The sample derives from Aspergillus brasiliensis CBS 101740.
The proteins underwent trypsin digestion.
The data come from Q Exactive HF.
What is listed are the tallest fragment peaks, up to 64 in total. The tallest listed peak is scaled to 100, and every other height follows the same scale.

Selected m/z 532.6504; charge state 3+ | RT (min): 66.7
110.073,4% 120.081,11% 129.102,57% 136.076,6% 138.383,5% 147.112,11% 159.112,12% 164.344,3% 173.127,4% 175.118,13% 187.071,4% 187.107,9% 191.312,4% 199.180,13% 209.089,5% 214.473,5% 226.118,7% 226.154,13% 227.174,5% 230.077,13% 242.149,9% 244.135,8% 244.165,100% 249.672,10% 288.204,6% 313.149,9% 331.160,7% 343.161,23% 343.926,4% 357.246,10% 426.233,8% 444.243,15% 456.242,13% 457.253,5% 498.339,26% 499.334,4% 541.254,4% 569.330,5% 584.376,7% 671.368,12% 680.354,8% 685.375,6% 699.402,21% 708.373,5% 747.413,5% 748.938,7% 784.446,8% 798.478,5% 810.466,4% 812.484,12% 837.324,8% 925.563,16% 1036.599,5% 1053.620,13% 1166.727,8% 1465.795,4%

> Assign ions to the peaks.
147.112,y1
244.165,y2
357.246,y3
584.376,y5
699.402,y6
812.484,y7
925.563,y8
1053.620,y9
1166.727,y10
748.938,y13++
187.107,b2
671.368,b6
784.446,b7
129.102,y1-H2O
226.154,y2-H2O
1036.599,y9-NH3
159.112,a2
199.180,internal LI-CO
227.174,internal LI
230.077,internal DN
242.149,internal IQ
313.149,internal SDK-H2O
331.160,internal SDK
343.161,internal IDN
444.243,internal SDKI
456.242,internal LIDN

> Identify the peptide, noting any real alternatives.
1. VSDKIQLIDNLLPK: secure, 99%

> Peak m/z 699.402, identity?
The ion at m/z 699.402 is y6, corresponding to the last 6 residues (DNLLPK), charge 1+.

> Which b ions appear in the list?
b2, b6 and b7.